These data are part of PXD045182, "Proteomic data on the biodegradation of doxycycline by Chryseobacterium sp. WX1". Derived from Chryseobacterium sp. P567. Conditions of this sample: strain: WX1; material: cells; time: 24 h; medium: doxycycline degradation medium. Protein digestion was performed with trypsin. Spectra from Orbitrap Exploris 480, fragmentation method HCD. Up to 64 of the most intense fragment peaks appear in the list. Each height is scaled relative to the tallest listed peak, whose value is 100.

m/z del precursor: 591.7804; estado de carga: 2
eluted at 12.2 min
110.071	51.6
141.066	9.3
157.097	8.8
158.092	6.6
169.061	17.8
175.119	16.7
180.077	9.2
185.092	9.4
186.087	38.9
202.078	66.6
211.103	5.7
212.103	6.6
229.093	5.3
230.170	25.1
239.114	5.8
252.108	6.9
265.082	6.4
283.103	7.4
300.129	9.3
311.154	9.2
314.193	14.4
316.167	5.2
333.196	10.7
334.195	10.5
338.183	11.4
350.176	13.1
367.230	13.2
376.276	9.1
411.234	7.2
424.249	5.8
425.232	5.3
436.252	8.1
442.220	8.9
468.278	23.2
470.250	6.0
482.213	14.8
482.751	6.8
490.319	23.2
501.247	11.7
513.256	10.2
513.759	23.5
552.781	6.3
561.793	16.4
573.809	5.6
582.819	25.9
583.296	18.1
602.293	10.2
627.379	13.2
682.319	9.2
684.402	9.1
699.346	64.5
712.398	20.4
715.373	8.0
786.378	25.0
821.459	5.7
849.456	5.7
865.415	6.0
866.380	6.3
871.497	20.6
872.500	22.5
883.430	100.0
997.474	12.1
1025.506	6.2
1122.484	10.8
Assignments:
m/z 158.092: a2
m/z 169.061: b2-NH3
m/z 175.119: y1
m/z 186.087: b2
m/z 283.103: b3-NH3
m/z 300.129: b3
m/z 338.183: y2
m/z 350.176: y5 2+
m/z 442.220: y7 2+
m/z 501.247: y3
m/z 602.293: y4
m/z 682.319: b7
m/z 699.346: y5
m/z 786.378: y6
m/z 865.415: y7-H2O
m/z 883.430: y7
m/z 997.474: y8
Peptide: ANNPSPTYYR (99%)
Modifications: none
Calculated monoisotopic mass: 1181.5465 Da
Precursor mass error: -0.2 ppm
Intensity explained: 37%
Cleavages seen: 8 of 9
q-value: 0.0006
Source protein: Carboxypeptidase regulatory-like domain-containing protein (EU348_17620, A0A411DRC8)
Neutral mass: 1181.546 Da
Order not fixed by the main ion series: A1-N2